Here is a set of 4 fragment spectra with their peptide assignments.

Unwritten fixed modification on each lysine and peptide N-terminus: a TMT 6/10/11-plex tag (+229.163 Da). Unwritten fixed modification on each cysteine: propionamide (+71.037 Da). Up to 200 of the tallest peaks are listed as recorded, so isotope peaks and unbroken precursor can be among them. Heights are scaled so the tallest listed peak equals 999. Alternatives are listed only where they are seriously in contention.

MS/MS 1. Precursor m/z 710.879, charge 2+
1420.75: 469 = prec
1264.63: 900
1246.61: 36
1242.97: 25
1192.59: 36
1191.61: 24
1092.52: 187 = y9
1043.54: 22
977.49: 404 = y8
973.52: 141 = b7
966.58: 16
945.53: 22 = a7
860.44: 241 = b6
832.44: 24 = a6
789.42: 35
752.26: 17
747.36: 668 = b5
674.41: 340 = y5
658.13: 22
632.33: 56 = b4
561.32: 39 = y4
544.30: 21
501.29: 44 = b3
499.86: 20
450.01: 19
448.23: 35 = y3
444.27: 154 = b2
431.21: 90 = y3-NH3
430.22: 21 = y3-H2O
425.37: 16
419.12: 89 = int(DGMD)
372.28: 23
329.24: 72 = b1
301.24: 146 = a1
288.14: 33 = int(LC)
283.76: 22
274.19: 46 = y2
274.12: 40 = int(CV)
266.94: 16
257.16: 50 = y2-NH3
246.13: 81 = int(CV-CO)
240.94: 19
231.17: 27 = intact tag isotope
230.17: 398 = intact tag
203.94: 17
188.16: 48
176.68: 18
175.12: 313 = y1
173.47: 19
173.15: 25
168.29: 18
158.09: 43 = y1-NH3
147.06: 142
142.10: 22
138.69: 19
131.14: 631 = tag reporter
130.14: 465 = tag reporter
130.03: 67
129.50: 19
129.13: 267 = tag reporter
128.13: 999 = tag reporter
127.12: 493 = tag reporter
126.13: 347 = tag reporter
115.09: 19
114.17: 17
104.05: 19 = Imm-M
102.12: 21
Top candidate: VDGMDILCVR
ID confidence: 0.99
Modifications: only the fixed ones; Elemental formula: C57[13C]4H106N15[15N]O18S2; Precursor neutral mass: 1419.743 Da

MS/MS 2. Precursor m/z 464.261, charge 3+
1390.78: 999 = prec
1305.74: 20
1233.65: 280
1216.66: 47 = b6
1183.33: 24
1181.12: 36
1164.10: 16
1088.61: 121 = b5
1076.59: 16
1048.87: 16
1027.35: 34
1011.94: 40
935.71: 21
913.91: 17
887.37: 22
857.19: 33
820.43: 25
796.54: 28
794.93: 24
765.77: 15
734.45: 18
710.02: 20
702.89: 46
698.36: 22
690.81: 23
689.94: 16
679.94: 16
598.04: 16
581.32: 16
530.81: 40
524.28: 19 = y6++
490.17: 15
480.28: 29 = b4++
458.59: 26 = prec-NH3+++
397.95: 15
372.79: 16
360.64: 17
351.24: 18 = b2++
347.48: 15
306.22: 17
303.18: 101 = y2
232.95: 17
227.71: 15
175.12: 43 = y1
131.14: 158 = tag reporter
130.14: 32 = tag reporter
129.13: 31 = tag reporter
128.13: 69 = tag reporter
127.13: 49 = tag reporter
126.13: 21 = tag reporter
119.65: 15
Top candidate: NKEEEQR
ID confidence: 0.95
Modifications: only the fixed ones; Elemental formula: C52[13C]8H101N15[15N]2O20; Precursor neutral mass: 1389.761 Da

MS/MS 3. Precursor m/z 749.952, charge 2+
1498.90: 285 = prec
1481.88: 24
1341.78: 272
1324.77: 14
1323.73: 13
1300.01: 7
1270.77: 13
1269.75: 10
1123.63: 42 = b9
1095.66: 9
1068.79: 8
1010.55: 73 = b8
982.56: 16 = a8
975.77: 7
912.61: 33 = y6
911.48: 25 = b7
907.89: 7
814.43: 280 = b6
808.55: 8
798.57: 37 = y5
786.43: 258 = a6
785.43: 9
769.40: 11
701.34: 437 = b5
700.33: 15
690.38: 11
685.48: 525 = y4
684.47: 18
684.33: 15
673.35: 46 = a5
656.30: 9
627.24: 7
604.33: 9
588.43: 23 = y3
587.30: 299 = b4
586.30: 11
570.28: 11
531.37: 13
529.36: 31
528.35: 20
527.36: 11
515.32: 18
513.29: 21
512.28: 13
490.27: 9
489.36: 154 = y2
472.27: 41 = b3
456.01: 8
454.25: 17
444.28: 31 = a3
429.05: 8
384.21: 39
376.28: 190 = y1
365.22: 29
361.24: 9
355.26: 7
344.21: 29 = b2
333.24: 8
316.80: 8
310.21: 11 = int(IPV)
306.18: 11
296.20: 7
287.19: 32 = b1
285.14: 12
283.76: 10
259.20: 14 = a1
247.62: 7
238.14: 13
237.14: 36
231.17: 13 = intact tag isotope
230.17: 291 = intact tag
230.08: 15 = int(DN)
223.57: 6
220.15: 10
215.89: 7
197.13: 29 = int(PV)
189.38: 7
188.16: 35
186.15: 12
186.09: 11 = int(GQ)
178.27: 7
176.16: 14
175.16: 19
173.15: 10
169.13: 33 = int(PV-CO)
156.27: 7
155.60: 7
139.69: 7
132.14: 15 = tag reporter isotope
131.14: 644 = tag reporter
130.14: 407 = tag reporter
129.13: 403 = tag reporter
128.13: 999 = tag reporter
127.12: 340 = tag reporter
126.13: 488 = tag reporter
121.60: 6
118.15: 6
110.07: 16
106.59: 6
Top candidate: GGQDNIPVLK
ID confidence: 0.99
Modifications: only the fixed ones; Elemental formula: C61[13C]8H117N15[15N]2O19; Precursor neutral mass: 1497.889 Da

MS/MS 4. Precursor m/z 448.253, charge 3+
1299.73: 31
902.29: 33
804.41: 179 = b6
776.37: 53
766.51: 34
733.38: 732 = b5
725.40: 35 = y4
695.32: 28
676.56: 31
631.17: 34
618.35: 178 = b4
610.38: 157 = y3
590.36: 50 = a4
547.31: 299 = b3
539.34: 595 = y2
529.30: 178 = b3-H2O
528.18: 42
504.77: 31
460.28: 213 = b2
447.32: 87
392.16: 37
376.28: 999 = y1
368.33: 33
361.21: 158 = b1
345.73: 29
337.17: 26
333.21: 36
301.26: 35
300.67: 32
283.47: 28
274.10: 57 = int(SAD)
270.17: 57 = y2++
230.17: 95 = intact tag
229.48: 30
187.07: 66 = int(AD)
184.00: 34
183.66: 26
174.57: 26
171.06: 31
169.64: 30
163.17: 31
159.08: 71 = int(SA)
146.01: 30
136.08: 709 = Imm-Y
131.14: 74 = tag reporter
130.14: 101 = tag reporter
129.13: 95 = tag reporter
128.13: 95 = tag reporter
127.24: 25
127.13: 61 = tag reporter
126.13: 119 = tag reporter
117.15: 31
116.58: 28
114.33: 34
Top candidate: MVSADAYK
ID confidence: 0.99
Modifications: only the fixed ones; Elemental formula: C54[13C]8H101N11[15N]2O17S; Precursor neutral mass: 1341.737 Da

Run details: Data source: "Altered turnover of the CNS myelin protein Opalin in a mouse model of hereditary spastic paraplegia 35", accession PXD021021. The sample derives from Mus musculus. Digest: trypsin. MS used: LTQ Orbitrap Velos. Fragments with a clear isotope pattern were recalculated as singly charged ions.